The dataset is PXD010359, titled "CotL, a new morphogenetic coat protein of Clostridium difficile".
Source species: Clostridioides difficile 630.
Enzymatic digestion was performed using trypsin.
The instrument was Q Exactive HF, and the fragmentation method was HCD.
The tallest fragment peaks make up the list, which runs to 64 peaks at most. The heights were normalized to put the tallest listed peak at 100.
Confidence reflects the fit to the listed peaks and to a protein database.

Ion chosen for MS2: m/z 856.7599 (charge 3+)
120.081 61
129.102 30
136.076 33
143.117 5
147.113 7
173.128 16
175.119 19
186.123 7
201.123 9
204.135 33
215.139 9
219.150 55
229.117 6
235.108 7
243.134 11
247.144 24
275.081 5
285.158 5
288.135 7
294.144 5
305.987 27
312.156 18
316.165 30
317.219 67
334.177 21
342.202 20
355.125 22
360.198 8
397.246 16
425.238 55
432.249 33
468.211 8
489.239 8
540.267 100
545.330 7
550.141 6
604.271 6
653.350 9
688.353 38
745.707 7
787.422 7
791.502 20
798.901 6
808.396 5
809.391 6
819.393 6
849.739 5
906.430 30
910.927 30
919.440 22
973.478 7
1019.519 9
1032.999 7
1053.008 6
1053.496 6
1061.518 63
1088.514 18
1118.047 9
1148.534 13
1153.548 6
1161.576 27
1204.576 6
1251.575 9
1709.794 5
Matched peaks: y1 +R (175.12), y3 +GQ (360.20), y4 +E (489.24), y5 +D (604.27), y7 +SK (819.39), y8 +S (906.43), y9 +I (1019.52), y10 +E (1148.53), y14 (1709.79), y15²⁺ +Q (919.44), y17²⁺ +NI (1033.00), y18²⁺ +G (1061.52), y19²⁺ +I (1118.05), y19³⁺ (745.71), y20²⁺ +S (1161.58), b2 +VF (247.14), b3 +S (334.18), y15-NH3²⁺ (910.93), y18-NH3²⁺ (1053.01), b3-H2O (316.17), a2 (219.15), internal IGN (285.16), imm F (120.08)
Likeliest peptide: VFSIGNIQNFDK[Carbamidomethyl]EISSKDEGQR 50% / VFSIGNIQNFDKE[Carbamidomethyl]ISSKDEGQR 10% / VFSIGNIQNFD[Carbamidomethyl]KEISSKDEGQR 5%
Too few site-determining ions to place the modification firmly.